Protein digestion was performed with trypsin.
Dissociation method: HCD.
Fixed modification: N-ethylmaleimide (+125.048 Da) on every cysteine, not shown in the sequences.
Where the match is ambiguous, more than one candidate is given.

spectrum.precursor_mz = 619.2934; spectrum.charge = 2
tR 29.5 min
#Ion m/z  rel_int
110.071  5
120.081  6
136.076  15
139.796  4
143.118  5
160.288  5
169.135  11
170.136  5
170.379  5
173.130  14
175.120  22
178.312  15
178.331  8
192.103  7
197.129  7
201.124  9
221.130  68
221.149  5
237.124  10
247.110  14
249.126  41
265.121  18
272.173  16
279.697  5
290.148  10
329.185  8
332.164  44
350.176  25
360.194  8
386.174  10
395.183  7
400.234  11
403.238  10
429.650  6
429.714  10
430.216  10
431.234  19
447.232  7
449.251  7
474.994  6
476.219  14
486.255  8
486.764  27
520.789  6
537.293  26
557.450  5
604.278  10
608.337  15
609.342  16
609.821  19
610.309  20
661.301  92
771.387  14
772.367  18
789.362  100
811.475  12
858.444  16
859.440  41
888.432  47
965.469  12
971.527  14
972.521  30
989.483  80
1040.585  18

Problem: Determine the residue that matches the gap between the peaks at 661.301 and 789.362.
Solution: The peaks are 128.061 apart, matching glutamine (Q) with residue mass 128.059.

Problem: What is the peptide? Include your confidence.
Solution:
  TFTVQGGAGEDR	99%

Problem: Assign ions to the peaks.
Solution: 175.120 [y1], 290.148 [y2], 476.219 [y4], 604.278 [y6], 661.301 [y7], 789.362 [y8], 395.183 [y8^2+], 888.432 [y9], 989.483 [y10], 249.126 [b2], 350.176 [b3], 449.251 [b4], 386.174 [y8-H2O^2+], 332.164 [b3-H2O], 431.234 [b4-H2O], 221.130 [a2], 610.309 [parent-H2O^2+], 173.130 [int. TV-CO], 201.124 [int. TV], 329.185 [int. TVQ], 120.081 [Imm-F]

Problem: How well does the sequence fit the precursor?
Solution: The calculated m/z comes out at 619.2940, for an error of -1.0 ppm.

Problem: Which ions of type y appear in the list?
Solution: y1, y2, y4, y6, y7, y8, y9 and y10.

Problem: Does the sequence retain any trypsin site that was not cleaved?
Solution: No missed cleavages.

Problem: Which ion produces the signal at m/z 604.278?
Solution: The signal at m/z 604.278 is annotated y6: the last 6 residues (GAGEDR), charge 1+.